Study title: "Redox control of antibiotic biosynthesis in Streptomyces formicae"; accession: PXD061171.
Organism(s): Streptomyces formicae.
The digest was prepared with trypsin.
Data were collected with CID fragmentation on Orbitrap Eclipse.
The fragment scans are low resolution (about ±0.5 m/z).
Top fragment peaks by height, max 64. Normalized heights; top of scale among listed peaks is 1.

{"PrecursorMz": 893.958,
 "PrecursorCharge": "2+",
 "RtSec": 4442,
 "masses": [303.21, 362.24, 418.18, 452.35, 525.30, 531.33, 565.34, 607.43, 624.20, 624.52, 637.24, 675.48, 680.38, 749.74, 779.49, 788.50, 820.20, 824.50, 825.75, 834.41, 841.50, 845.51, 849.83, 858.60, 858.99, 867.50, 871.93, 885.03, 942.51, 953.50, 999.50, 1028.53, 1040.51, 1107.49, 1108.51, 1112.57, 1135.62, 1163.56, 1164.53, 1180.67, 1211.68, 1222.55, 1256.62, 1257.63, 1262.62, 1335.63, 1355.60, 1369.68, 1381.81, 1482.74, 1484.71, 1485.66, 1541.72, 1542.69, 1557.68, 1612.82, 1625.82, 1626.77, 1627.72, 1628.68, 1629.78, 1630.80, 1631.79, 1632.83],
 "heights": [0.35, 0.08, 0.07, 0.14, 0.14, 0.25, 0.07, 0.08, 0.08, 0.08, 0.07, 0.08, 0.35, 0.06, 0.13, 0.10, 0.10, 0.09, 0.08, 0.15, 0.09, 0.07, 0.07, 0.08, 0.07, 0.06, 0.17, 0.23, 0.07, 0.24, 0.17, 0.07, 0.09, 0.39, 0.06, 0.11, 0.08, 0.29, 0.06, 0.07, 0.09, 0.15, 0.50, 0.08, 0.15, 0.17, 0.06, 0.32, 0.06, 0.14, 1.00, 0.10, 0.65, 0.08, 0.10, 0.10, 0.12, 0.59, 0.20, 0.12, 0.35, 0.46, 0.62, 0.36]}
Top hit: (+304.21)-GYVSLESLTDDQR
Certainty: secure, 99%
Modifications: a TMTpro tag on the N-terminus
Theoretical neutral mass: 1785.9069 Da
Explained intensity: 31%
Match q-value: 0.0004
Protein's organism: Streptomyces formicae
Precursor neutral mass: 1785.901 Da
Peak assignments: y2 (303.21) | b1 (362.24) | y3 (418.18) | b2 (525.30) | b3 (624.52) | b5 (824.50) | y7 (834.41) | precursor-H2O++ (885.03) | b6 (953.50) | b7 (1040.51) | b8-H2O (1135.62) | y10 (1163.56) | y10 isotope (1164.53) | y11 (1262.62) | b10 (1369.68) | b11 (1484.71) | b11 isotope (1485.66) | b12 (1612.82)